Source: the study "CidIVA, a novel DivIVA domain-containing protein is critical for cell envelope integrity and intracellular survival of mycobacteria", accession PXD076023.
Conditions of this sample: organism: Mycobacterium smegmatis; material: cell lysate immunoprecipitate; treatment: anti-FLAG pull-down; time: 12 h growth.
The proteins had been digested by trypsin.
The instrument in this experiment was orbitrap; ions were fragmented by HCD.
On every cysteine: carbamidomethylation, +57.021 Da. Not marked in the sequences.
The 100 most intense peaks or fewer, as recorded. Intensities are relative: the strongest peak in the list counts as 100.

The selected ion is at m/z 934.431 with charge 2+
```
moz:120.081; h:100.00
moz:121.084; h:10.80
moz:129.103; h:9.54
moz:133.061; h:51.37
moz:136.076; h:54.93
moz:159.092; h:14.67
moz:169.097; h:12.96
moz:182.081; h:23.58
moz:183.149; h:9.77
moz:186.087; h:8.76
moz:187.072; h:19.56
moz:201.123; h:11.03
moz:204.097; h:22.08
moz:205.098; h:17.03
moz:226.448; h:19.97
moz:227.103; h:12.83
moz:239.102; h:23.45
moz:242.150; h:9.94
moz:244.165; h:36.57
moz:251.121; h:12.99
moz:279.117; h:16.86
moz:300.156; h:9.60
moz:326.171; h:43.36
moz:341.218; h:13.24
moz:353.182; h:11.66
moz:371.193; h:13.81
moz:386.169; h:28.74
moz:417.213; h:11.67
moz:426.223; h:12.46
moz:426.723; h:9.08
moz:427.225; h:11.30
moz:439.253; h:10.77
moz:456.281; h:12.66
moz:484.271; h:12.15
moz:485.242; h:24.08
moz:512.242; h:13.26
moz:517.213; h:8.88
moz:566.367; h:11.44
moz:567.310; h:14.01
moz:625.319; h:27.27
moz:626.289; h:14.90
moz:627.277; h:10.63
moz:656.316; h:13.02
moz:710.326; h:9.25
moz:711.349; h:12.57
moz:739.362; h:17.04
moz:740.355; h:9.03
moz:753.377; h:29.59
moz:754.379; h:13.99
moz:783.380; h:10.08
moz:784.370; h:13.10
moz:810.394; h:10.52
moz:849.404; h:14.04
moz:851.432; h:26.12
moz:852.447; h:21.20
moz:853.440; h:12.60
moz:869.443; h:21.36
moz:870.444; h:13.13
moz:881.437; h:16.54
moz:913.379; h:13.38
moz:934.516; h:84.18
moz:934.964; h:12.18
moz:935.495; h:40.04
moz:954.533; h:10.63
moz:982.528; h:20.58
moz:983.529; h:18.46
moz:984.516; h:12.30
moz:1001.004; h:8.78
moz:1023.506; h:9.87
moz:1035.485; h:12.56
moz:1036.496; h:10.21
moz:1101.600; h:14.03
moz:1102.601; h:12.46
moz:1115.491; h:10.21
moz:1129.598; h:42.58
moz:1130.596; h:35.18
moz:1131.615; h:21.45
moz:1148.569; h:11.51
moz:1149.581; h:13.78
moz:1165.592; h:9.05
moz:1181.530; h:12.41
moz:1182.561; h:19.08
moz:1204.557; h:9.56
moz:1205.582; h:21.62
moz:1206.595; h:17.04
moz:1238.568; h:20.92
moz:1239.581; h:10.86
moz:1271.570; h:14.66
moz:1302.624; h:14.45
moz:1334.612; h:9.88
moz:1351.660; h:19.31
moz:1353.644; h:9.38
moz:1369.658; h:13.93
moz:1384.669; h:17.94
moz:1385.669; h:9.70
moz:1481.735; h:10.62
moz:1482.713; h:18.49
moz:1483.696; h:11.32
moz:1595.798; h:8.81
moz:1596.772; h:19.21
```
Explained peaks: 120.081 Imm-F, 121.084 Imm-F 13C, 136.076 Imm-Y, 182.081 y1, 186.087 GAG internal, 187.072 b2, 239.102 y2, 326.171 DPL internal, 386.169 y3, 439.253 PLDL internal, 512.242 b5, 517.213 y4, 567.310 PLDLQ internal, 625.319 b6, 753.377 b7, 754.379 b7 13C, 810.394 b8, 853.440 a9, 881.437 b9, 913.379 y8-NH3, 1035.485 b11-H2O, 1036.496 b11-H2O 13C, 1115.491 y11, 1181.530 b12, 1238.568 b13, 1239.581 b13 13C, 1334.612 b14-NH3, 1351.660 b14, 1482.713 b15
Match: ADPLDLQGAGDQGLMFGY [near certain]
Molecular formula: C82H122N20O28S | Explained intensity: 34% | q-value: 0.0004 | Neutral mass: 1866.847 Da | Termini: one end was not made by the enzyme | Residues the ladder does not order: A1-D2, P3-D5, G10-Q12